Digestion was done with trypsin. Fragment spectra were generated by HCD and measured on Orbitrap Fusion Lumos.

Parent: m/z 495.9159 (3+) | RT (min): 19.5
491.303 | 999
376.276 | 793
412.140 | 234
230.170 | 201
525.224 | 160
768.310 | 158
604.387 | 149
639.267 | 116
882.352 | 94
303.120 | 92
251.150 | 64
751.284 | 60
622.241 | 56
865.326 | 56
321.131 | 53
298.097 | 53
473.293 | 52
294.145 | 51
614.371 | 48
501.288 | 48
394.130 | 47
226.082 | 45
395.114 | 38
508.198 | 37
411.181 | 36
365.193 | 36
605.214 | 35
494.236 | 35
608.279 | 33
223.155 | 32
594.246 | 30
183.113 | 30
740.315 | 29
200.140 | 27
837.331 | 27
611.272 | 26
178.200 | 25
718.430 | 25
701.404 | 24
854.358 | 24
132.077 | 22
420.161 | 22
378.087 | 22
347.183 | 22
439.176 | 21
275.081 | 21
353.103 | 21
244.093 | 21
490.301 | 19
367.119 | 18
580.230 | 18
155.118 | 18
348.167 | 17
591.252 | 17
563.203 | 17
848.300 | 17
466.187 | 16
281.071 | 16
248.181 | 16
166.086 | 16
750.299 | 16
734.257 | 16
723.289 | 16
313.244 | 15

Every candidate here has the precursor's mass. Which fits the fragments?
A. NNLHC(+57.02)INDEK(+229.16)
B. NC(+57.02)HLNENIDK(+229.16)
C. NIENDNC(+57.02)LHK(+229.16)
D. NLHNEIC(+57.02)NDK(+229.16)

B fits best. Looking at matched b and y ions, we get 2 for A, 10 for B, 1 for C and 4 for D.

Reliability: very high, 99%
Peak labels: HL-CO internal (223.155), NE-H2O internal (226.082), whole tag (230.170), NE internal (244.093), HL internal (251.150), b_2 (275.081), C(+57.02)H internal (298.097), HLN internal (365.193), y_1 (376.276), b_3-H2O (394.130), b_3-NH3 (395.114), C(+57.02)HL internal (411.181), b_3 (412.140), y_2-H2O (473.293), y_2 (491.303), HLNE internal (494.236), b_4-NH3 (508.198), b_4 (525.224), y_3 (604.387), a_5 (611.272), b_5-NH3 (622.241), b_5 (639.267), y_4-NH3 (701.404), y_4 (718.430), a_6 (740.315), b_6-H2O (750.299), b_6-NH3 (751.284), b_6 (768.310), a_7 (854.358), b_7-NH3 (865.326), b_7 (882.352)